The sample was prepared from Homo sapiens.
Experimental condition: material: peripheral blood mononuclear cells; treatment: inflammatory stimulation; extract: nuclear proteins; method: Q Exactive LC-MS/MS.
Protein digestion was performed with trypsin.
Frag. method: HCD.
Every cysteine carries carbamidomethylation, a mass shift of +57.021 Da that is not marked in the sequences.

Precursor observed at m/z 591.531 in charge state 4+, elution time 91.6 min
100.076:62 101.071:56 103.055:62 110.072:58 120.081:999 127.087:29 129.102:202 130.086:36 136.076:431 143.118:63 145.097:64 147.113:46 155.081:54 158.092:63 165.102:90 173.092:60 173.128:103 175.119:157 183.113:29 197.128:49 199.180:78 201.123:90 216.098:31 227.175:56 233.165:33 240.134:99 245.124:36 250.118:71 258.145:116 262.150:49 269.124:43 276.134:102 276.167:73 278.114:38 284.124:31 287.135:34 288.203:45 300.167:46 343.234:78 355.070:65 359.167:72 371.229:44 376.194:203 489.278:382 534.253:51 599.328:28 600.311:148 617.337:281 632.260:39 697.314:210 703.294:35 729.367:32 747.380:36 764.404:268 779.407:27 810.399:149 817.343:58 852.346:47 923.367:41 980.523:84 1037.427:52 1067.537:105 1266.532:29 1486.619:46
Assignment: ATNYNAGDRSTDYGIFQINSR [firm]
Bonds covered: 10 of 20
Protein: Lysozyme C (LYZ, P61626)
Residues: 60-80
Order taken from the database: A1-T2, Y4-D12, Y13-G14
Fragment ions: 101.07 = imm Q, 120.08 = imm F, 136.08 = imm Y, 145.10 = a2, 155.08 = b2-H2O, 158.09 = y1-NH3, 173.09 = b2, 175.12 = y1, 216.10 = int(TN), 245.12 = y2-NH3, 250.12 = int(NY-CO), 262.15 = y2, 269.12 = b3-H2O, 276.13 = int(FQ), 278.11 = int(NY), 287.14 = b3, 300.17 = y5-H2O++, 359.17 = y3-NH3, 376.19 = y3, 489.28 = y4, 599.33 = y5-H2O, 600.31 = y5-NH3, 617.34 = y5, 747.38 = y6-NH3, 764.40 = y6, 1266.53 = b12, 1486.62 = b14